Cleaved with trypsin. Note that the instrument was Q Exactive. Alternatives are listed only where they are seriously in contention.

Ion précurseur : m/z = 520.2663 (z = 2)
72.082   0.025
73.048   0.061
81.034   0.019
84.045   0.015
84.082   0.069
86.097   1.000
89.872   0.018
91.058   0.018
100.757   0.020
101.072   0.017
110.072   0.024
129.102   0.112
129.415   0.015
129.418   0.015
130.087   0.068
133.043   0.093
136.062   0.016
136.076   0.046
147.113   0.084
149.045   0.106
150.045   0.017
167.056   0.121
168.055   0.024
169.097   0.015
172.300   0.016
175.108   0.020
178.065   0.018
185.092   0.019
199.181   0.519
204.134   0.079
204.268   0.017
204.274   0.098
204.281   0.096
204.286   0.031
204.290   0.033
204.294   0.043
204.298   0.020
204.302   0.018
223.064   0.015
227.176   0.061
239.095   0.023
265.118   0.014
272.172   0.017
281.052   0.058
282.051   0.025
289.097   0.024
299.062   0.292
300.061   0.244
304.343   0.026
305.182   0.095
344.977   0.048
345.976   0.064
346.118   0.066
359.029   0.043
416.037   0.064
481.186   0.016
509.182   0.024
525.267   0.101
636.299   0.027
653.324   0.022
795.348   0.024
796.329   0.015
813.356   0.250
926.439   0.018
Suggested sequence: LIC(cam)QGYTGK
Certainty: near certain
Bond coverage: 7 of 8
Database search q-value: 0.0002
Observed mass: 1038.518 Da
Identified fragments:
y1	147.113
y2	204.134
y3	305.182
y5	525.267
y6	653.324
y7	813.356
y8	926.439
b2	227.176
y1-H2O	129.102
y1-NH3	130.087
y6-NH3	636.299
y7-H2O	795.348
y7-NH3	796.329
a2	199.181
YT internal	265.118
C(cam)Q internal	289.097
C(cam)QG internal	346.118
C(cam)QGY internal	509.182
Q-NH3 immonium	84.045
K-NH3 immonium	84.082
L/I immonium	86.097
Q immonium	101.072
C(cam) immonium	133.043
Y immonium	136.076